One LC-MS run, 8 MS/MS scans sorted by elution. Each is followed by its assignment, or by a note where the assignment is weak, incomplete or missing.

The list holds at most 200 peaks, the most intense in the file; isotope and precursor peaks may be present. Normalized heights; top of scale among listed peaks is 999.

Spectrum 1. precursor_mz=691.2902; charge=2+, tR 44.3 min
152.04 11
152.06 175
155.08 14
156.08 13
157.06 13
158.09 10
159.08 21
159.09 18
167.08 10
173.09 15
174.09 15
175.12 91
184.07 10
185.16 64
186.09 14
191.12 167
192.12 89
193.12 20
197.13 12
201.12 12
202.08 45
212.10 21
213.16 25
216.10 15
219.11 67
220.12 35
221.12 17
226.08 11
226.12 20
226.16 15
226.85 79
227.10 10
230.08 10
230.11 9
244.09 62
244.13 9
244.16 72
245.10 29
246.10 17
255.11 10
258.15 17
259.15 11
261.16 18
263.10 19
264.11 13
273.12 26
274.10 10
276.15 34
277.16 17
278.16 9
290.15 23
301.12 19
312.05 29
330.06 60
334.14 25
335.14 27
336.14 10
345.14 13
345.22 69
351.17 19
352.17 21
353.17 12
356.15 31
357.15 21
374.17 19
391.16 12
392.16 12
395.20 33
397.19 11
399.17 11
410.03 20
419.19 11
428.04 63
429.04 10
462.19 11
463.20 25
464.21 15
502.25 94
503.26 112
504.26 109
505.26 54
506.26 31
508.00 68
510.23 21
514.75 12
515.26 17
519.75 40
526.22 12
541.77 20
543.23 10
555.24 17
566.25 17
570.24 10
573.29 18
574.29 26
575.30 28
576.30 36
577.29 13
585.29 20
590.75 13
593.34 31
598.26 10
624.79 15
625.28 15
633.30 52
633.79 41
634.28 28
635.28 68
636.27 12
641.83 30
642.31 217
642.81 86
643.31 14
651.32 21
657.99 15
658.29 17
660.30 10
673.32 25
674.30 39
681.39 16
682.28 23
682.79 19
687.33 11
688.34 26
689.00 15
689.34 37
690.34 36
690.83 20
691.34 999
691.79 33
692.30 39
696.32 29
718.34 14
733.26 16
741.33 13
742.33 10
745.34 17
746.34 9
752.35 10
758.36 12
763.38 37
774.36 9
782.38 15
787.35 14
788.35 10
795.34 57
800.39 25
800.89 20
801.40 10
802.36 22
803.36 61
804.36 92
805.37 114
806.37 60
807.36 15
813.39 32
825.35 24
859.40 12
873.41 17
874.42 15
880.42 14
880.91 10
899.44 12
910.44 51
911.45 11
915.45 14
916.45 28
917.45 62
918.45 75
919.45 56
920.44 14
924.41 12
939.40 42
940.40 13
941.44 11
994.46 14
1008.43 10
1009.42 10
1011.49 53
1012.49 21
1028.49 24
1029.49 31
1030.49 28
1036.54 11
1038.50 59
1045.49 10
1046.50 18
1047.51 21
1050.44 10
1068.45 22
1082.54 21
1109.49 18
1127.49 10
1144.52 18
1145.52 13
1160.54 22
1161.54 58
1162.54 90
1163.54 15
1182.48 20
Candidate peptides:
1) GAANENEWDGYR	very likely, 90%
Peaks accounted for:
- y(1), 175.12
- y(3), 395.20
- y(4), 510.23
- y(5), 696.32
- y(6), 825.35
- y(7), 939.40
- y(8), 1068.45
- y(9), 1182.48
- y(1)-17, 158.09
- y(8)-18, 1050.44
- Imm-W, 159.09
- y(7) iso1, 940.40

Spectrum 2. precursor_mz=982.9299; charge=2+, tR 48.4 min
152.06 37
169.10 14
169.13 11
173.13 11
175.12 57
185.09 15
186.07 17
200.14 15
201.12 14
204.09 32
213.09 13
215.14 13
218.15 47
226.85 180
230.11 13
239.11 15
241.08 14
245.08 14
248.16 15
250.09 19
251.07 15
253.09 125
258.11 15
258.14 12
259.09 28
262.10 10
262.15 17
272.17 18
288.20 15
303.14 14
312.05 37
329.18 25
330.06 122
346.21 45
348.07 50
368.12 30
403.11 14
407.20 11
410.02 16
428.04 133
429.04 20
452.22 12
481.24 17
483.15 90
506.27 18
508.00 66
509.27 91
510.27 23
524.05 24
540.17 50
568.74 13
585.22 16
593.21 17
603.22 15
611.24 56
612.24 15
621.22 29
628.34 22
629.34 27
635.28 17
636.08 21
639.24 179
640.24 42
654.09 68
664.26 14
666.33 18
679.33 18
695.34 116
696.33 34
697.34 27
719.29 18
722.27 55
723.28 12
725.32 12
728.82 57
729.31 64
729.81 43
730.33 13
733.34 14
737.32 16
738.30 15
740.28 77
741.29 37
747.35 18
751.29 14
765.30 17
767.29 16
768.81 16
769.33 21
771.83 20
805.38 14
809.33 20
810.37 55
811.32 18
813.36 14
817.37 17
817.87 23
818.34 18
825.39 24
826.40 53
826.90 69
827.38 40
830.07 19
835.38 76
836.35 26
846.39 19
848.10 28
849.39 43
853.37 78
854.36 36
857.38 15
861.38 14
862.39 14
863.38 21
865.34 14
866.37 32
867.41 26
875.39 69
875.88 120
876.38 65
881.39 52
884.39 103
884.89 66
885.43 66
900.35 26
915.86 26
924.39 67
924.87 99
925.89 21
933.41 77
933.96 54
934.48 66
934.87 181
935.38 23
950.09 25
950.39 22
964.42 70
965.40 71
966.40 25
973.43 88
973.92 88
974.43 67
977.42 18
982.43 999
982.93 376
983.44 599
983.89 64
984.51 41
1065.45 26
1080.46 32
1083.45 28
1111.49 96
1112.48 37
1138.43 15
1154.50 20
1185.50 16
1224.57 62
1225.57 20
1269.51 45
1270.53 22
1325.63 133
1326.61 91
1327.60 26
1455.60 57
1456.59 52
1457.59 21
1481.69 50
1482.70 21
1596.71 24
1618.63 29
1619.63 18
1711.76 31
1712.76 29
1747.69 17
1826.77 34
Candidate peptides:
1) HDDDGVTIETADGEYQAK selected as M+1	near certain, 99%
Peaks accounted for:
- y(2), 218.15
- y(3), 346.21
- y(4), 509.27
- y(6), 695.34
- y(7), 810.37
- y(8), 881.39
- y(10), 1111.49
- y(11), 1224.57
- y(12), 1325.63
- y(14), 1481.69
- y(15), 1596.71
- y(16), 1711.76
- y(17), 1826.77
- b(2), 253.09
- b(3), 368.12
- b(4), 483.15
- b(5), 540.17
- b(6), 639.24
- b(7), 740.28
- b(8), 853.37
- b(10), 1083.45
- b(11), 1154.50
- b(12), 1269.51
- b(14), 1455.60
- b(15), 1618.63
- y(2)-18, 200.14
- y(2)-17, 201.12
- y(3)-17, 329.18
- y(8)-18, 863.38
- b(6)-18, 621.22
- b(7)-18, 722.27
- b(9)-18, 964.42
- b(10)-18, 1065.45
- b(11)-18^2, 568.74
- b(14)-18^2, 719.29
- b(16)-17^2, 865.34
- b(17)-18^2, 900.35
- a(6), 611.24
- prec-18^2, 973.43
- prec^2, 982.43
- GVT internal, 258.14
- b(6) iso1, 640.24
- b(7) iso1, 741.29
- prec-18^2 iso1, 973.92
- prec-18^2 iso2, 974.43
- prec^2 iso1, 982.93
- prec^2 iso2, 983.44
- y(11) iso1, 1225.57
- b(14) iso1, 1456.59
- b(14) iso2, 1457.59
- y(14) iso1, 1482.70
- b(15) iso1, 1619.63
- y(16) iso1, 1712.76

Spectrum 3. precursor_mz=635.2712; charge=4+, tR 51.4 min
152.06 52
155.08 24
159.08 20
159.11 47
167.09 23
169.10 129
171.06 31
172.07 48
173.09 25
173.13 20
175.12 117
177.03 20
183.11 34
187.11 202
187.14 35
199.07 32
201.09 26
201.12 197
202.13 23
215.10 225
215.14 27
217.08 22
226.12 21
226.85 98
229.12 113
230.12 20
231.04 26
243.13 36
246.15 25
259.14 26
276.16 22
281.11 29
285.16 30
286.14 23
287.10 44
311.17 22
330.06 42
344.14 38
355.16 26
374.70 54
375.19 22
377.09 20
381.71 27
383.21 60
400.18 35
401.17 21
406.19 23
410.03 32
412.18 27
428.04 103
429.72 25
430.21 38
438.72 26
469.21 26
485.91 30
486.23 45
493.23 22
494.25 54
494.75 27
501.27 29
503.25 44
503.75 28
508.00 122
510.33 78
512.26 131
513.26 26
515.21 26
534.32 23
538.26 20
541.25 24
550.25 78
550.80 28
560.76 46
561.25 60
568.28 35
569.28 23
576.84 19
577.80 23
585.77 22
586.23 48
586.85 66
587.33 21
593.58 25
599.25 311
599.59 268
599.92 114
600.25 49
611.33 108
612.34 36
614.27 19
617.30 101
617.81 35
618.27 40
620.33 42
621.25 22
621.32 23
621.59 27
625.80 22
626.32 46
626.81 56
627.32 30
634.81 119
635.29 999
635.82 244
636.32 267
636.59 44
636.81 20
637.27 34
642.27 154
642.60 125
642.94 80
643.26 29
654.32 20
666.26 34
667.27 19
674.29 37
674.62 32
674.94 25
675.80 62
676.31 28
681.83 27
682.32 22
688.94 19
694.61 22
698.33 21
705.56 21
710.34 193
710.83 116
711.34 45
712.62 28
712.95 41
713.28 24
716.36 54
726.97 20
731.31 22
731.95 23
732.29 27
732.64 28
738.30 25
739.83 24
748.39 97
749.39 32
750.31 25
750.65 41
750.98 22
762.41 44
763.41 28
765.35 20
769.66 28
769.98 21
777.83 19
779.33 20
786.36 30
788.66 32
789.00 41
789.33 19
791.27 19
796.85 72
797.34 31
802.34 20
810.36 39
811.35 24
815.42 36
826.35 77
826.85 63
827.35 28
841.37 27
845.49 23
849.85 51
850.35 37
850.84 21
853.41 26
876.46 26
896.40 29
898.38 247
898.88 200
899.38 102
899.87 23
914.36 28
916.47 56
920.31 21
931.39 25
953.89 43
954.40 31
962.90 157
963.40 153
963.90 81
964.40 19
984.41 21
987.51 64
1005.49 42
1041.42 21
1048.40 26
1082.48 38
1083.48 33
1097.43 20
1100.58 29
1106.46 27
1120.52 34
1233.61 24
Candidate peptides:
1) VDLDGNPC(gsh)GELDEQHVEHAR	very likely, 90%
Peaks accounted for:
- y(1), 175.12
- y(2), 246.15
- y(3), 383.21
- y(4), 512.26
- y(5), 611.33
- y(6), 748.39
- y(6)^2, 374.70
- y(7), 876.46
- y(7)^2, 438.72
- y(8), 1005.49
- y(8)^2, 503.25
- y(9), 1120.52
- y(9)^2, 560.76
- y(10), 1233.61
- y(10)^2, 617.30
- y(11)^2, 681.83
- y(12)^2, 710.34
- y(13)^2, 914.36
- y(14)^2, 962.90
- y(14)^3, 642.27
- b(2), 215.10
- b(6), 614.27
- b(19)^3, 788.66
- y(4)-18, 494.25
- y(7)-18^2, 429.72
- y(7)-17^2, 430.21
- y(14)-18^2, 953.89
- y(17)-17^2, 1097.43
- a(2), 187.11
- LDG internal, 286.14
- DGN internal, 287.10
- DLD internal, 344.14
- LDGN internal, 400.18
- DLDG internal, 401.17
- PC(gsh)GELD internal, 920.31
- y(6)^2 iso1, 375.19
- y(8)^2 iso1, 503.75
- y(4) iso1, 513.26
- y(5) iso1, 612.34
- y(14)^3 iso1, 642.60
- y(14)^3 iso2, 642.94
- y(11)^2 iso1, 682.32
- y(12)^2 iso1, 710.83
- y(12)^2 iso2, 711.34
- y(6) iso1, 749.39
- b(19)^3 iso1, 789.00
- b(19)^3 iso2, 789.33
- y(14)-18^2 iso1, 954.40
- y(14)^2 iso1, 963.40
- y(14)^2 iso2, 963.90
- y(14)^2 iso3, 964.40

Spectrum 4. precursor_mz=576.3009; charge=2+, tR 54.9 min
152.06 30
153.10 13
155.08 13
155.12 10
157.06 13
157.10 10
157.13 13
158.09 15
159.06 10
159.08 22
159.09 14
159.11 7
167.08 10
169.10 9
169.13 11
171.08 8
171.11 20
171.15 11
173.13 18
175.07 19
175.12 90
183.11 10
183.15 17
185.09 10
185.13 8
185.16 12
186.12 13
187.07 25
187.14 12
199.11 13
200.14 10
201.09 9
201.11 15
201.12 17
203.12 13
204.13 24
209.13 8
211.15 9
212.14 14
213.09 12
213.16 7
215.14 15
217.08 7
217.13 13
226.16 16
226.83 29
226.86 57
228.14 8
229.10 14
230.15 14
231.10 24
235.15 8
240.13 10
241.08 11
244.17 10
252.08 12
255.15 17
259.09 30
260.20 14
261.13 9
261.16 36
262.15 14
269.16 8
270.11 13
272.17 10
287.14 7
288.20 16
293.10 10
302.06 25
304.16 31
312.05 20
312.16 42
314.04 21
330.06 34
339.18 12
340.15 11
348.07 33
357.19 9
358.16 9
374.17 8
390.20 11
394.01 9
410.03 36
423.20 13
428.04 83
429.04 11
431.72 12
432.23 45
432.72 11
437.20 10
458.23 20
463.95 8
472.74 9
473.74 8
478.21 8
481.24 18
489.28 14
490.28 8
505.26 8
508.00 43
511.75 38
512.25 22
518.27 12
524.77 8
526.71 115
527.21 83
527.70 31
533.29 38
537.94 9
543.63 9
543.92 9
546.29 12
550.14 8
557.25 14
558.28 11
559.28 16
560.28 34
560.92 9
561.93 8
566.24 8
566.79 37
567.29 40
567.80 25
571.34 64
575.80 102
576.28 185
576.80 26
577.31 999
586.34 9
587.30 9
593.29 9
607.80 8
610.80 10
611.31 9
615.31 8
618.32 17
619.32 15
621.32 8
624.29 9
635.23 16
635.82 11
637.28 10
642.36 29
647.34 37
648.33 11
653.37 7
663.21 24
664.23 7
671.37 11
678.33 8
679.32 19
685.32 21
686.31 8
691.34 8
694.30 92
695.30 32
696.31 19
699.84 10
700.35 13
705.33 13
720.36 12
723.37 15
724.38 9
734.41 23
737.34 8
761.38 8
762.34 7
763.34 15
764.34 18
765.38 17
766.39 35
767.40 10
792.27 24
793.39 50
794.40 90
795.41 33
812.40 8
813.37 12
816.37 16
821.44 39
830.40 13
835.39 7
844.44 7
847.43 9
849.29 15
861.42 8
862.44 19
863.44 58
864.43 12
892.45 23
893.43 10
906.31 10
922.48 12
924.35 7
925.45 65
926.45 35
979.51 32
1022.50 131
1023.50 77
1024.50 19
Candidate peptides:
1) KPMFTLEER selected as M+1	near certain, 99%
Peaks accounted for:
- y(1), 175.12
- y(2), 304.16
- y(4), 546.29
- y(5), 647.34
- y(6), 794.40
- y(7), 925.45
- y(8), 1022.50
- y(8)^2, 511.75
- b(2), 226.16
- b(7), 847.43
- y(1)-17, 158.09
- y(2)-17, 287.14
- b(2)-17, 209.13
- b(3)-18, 339.18
- b(5)-18, 587.30
- prec-17^2, 567.29
- prec^2, 575.80
- y(8)^2 iso1, 512.25
- prec-17^2 iso1, 567.80
- y(6) iso1, 795.41
- y(7) iso1, 926.45
- y(8) iso1, 1023.50
- y(8) iso2, 1024.50

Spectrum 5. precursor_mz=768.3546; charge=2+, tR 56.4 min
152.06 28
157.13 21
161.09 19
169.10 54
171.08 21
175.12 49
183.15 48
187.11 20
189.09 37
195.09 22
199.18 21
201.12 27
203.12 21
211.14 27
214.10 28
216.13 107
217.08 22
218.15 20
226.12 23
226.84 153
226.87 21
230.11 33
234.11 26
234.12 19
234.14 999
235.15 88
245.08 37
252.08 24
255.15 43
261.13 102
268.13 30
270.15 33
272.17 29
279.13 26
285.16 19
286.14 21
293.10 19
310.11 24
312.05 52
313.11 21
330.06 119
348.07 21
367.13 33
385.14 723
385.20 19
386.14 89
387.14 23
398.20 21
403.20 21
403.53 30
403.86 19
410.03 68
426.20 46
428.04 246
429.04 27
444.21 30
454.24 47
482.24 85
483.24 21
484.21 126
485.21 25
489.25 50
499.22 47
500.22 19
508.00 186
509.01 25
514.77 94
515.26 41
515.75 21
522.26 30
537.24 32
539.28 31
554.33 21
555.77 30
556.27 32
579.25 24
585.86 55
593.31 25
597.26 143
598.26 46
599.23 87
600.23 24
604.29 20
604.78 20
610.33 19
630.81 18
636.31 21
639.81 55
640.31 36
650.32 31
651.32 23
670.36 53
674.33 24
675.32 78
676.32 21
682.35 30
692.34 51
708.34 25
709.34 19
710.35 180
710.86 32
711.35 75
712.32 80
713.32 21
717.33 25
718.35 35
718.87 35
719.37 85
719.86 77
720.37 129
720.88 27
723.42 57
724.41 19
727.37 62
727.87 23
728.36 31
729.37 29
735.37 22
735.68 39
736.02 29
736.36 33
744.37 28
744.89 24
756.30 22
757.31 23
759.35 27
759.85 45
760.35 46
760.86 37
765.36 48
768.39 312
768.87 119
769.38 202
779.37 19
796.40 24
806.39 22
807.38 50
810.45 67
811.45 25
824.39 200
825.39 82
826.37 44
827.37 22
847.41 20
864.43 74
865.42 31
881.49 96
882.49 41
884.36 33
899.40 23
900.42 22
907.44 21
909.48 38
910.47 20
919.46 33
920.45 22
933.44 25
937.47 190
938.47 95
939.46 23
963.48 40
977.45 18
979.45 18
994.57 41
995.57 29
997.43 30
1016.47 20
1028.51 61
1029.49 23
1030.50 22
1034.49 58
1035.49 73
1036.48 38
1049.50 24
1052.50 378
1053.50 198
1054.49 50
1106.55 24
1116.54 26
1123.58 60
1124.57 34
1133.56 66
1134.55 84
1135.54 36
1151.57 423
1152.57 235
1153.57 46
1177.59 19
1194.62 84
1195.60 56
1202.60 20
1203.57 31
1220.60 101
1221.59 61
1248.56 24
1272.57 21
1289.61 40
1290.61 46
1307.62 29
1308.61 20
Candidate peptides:
1) STVGHDLNLDVC(triox)SK	very likely, 90%
Peaks accounted for:
- y(2), 234.14
- y(3), 385.14
- y(4), 484.21
- y(5), 599.23
- y(6), 712.32
- y(11), 1248.56
- b(2), 189.09
- b(5), 482.24
- b(6), 597.26
- b(7), 710.35
- b(8), 824.39
- b(9), 937.47
- b(10), 1052.50
- b(11), 1151.57
- y(2)-18, 216.13
- y(3)-18, 367.13
- b(2)-18, 171.08
- b(3)-18, 270.15
- b(6)-18, 579.25
- b(7)-18, 692.34
- b(8)-18, 806.39
- b(9)-18, 919.46
- b(9)-17, 920.45
- b(10)-18, 1034.49
- b(11)-18, 1133.56
- b(11)-17, 1134.55
- a(2), 161.09
- a(5), 454.24
- a(8), 796.40
- a(9), 909.48
- prec-18^2, 759.35
- GH internal, 195.09
- TV internal, 201.12
- GHD internal, 310.11
- y(2) iso1, 235.15
- y(3) iso1, 386.14
- y(3) iso2, 387.14
- b(5) iso1, 483.24
- y(4) iso1, 485.21
- b(6) iso1, 598.26
- y(5) iso1, 600.23
- b(7) iso1, 711.35
- y(6) iso1, 713.32
- prec-18^2 iso1, 759.85
- prec-18^2 iso2, 760.35
- prec-18^2 iso3, 760.86
- b(8) iso1, 825.39
- a(9) iso1, 910.47
- b(9) iso1, 938.47
- b(10)-18 iso1, 1035.49
- b(10)-18 iso2, 1036.48
- b(10) iso1, 1053.50
- b(11) iso1, 1152.57
- b(11) iso2, 1153.57

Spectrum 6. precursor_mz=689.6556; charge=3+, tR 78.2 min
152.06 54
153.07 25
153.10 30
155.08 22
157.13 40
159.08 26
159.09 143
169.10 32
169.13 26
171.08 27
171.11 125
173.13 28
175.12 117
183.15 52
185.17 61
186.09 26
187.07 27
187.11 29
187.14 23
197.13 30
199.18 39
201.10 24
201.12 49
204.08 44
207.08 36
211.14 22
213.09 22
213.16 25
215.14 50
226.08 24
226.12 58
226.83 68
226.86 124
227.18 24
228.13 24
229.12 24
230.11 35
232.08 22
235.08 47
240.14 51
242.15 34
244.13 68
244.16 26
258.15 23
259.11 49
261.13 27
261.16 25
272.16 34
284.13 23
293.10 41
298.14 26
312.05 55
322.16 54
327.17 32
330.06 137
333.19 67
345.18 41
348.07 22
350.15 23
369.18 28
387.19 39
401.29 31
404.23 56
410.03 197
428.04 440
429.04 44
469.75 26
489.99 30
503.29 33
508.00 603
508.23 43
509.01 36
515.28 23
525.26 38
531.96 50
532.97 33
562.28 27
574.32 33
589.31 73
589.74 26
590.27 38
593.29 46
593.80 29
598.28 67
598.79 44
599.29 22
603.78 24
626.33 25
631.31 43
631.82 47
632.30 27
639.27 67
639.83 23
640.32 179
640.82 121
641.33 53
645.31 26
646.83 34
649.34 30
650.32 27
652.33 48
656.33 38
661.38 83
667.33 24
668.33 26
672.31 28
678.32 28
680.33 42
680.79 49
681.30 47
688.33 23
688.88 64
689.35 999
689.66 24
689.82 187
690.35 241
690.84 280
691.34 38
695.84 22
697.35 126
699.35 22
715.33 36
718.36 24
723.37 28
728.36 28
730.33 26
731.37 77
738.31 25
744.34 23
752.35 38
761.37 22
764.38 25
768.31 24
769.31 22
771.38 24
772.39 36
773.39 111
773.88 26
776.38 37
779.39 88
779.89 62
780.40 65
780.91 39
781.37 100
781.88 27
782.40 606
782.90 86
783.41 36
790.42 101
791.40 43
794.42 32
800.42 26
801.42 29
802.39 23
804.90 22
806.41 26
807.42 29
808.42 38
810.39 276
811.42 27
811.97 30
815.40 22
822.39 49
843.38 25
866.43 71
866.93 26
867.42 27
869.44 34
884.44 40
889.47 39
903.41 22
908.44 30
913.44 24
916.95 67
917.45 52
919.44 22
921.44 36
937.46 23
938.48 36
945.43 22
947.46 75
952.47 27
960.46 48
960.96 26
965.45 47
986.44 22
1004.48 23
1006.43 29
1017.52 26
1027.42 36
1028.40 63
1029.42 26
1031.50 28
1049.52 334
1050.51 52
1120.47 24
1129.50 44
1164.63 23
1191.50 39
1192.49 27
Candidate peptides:
1) M(ox)STWRPC(cam)DQVESAVAWK	likely, 80%
Peaks accounted for:
- y(2), 333.19
- y(3), 404.23
- y(4), 503.29
- y(6), 661.38
- y(7), 790.42
- y(8), 889.47
- y(13)^2, 773.39
- y(14)^2, 866.43
- y(15)^2, 916.95
- y(16)^2, 960.46
- b(2), 235.08
- b(5), 678.32
- b(9)^2, 589.74
- b(10)^2, 639.27
- y(7)-18, 772.39
- y(7)-17^2, 387.19
- y(13)-18^2, 764.38
- y(15)-17^2, 908.44
- b(2)-64, 171.08
- b(12)-18^2, 738.31
- a(2), 207.08
- prec^3, 689.66
- Imm-W, 159.09
- y(14)^2 iso1, 866.93
- y(14)^2 iso2, 867.42
- y(15)^2 iso1, 917.45
- y(16)^2 iso1, 960.96

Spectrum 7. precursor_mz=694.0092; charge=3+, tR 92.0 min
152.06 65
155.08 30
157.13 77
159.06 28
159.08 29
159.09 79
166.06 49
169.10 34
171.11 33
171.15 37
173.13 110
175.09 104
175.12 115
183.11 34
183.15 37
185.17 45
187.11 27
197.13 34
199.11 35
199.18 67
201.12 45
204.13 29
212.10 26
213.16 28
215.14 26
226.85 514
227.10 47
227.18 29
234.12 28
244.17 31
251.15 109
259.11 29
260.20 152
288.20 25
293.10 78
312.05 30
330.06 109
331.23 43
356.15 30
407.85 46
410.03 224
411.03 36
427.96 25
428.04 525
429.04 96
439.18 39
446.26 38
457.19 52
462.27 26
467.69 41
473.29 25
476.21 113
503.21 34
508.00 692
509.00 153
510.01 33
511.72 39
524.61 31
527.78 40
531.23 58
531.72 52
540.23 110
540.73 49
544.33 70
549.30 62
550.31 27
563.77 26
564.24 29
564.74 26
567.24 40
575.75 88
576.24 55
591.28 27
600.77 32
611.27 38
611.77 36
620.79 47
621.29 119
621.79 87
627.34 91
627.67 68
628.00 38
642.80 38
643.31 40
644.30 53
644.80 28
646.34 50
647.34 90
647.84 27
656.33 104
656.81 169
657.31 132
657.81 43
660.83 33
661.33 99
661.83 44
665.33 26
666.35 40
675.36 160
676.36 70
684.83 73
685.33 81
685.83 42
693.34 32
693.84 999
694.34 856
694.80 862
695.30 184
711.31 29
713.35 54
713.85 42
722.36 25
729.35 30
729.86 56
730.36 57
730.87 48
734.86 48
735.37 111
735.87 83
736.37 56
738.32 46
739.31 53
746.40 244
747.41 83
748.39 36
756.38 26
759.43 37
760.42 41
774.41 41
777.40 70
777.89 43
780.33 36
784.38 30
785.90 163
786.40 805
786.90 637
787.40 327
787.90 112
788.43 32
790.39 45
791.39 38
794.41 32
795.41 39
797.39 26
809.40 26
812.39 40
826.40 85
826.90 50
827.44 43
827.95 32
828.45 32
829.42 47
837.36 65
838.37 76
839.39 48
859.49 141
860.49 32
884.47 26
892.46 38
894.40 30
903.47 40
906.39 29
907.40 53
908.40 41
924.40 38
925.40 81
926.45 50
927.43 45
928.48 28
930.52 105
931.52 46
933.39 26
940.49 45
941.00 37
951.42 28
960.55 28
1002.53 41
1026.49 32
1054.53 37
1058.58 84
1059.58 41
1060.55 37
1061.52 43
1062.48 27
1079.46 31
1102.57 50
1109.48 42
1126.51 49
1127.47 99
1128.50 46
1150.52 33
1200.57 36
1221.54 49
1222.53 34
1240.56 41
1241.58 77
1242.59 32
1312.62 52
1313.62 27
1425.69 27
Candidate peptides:
1) HMTSPPENGAGAALAMANALR	near certain, 99%
Peaks accounted for:
- y(1), 175.12
- y(2), 288.20
- y(4), 473.29
- y(5), 544.33
- y(6), 675.36
- y(7), 746.40
- y(8), 859.49
- y(9), 930.52
- y(11), 1058.58
- b(4), 457.19
- b(7), 780.33
- b(9)^2, 476.21
- b(10)^2, 511.72
- b(11), 1079.46
- b(11)^2, 540.23
- b(12)^2, 575.75
- b(13), 1221.54
- b(13)^2, 611.27
- b(4)-18, 439.18
- b(9)-18, 933.39
- b(9)-17^2, 467.69
- b(10)-17^2, 503.21
- b(11)-18^2, 531.23
- b(12)-17^2, 567.24
- b(11)^2 iso1, 540.73
- b(12)^2 iso1, 576.24
- y(6) iso1, 676.36
- y(8) iso1, 860.49
- y(11) iso1, 1059.58
- b(13) iso1, 1222.53

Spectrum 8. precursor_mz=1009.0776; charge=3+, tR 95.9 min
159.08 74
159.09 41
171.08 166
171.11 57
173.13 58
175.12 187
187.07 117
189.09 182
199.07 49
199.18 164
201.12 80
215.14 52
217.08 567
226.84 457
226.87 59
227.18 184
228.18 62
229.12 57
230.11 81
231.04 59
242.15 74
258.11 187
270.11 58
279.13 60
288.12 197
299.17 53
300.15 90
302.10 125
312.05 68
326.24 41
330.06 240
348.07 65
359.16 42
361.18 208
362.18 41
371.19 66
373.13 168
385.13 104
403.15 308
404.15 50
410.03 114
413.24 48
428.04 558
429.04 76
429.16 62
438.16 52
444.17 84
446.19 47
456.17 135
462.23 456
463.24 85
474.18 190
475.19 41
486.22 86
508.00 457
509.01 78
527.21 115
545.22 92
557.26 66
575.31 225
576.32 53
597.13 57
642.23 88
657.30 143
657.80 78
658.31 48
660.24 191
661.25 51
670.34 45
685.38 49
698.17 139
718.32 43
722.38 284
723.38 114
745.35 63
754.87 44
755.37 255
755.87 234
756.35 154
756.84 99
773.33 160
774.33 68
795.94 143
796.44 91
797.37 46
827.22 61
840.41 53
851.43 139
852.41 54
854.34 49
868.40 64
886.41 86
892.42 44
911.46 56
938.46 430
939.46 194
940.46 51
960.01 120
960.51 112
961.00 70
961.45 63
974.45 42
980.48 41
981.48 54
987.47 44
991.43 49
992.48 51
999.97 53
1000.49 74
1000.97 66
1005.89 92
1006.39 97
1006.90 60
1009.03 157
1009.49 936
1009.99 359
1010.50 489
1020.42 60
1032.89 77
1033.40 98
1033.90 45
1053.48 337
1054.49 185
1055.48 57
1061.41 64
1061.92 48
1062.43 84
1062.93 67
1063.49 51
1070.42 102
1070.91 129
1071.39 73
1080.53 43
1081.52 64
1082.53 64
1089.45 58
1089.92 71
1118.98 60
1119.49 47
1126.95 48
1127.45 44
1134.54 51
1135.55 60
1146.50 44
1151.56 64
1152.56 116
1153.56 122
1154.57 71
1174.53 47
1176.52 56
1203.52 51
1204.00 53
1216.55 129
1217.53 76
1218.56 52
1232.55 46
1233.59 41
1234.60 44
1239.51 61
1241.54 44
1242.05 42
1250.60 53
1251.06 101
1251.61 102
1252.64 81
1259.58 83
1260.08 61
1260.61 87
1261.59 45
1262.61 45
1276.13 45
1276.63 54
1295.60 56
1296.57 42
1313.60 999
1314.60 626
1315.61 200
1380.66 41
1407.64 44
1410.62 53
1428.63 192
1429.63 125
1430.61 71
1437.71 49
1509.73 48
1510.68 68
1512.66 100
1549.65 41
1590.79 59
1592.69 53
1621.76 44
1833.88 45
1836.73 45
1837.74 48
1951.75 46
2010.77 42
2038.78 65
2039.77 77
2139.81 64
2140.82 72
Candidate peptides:
1) TDADAADLITSDC(gsh)DPYDSEFITGER	very likely, 85%
Peaks accounted for:
- y(1), 175.12
- y(3), 361.18
- y(4), 462.23
- y(5), 575.31
- y(6), 722.38
- y(7), 851.43
- y(8), 938.46
- y(9), 1053.48
- y(10), 1216.55
- y(11), 1313.60
- y(11)^2, 657.30
- y(12), 1428.63
- y(15), 2038.78
- y(16), 2139.81
- y(16)^2, 1070.42
- y(17)^2, 1126.95
- b(2), 217.08
- b(3), 288.12
- b(4), 403.15
- b(5), 474.18
- b(6), 545.22
- b(7), 660.24
- b(8), 773.33
- b(9), 886.41
- b(10), 987.47
- y(11)-18, 1295.60
- y(11)-17, 1296.57
- y(12)-18, 1410.62
- y(16)-18^2, 1061.41
- b(2)-18, 199.07
- b(3)-18, 270.11
- b(4)-18, 385.13
- b(5)-18, 456.17
- b(6)-18, 527.21
- b(7)-18, 642.23
- b(9)-18, 868.40
- a(2), 189.09
- TG internal, 159.08
- DA internal, 187.07
- LI-28 internal, 199.18
- DL-28 internal, 201.12
- IT internal, 215.14
- LI internal, 227.18
- DL internal, 229.12
- ADA internal, 258.11
- ADL internal, 300.15
- DAD internal, 302.10
- AADL internal, 371.19
- DADA internal, 373.13
- ADLI internal, 413.24
- LI internal iso1, 228.18
- y(3) iso1, 362.18
- b(4) iso1, 404.15
- y(4) iso1, 463.24
- b(5) iso1, 475.19
- y(5) iso1, 576.32
- y(11)^2 iso1, 657.80
- y(11)^2 iso2, 658.31
- y(6) iso1, 723.38
- b(8) iso1, 774.33
- y(8) iso1, 939.46
- y(8) iso2, 940.46
- y(9) iso1, 1054.49
- y(16)-18^2 iso1, 1061.92
- y(17)^2 iso1, 1127.45
- y(11) iso1, 1314.60
- y(11) iso2, 1315.61
- y(12) iso1, 1429.63
- y(15) iso1, 2039.77
- y(16) iso1, 2140.82

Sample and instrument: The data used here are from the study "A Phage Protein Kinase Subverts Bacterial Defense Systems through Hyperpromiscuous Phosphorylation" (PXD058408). Sampled organism(s): Escherichia coli. Recorded for this sample: material: cells. The proteins were cleaved with trypsin. Fragmentation | HCD.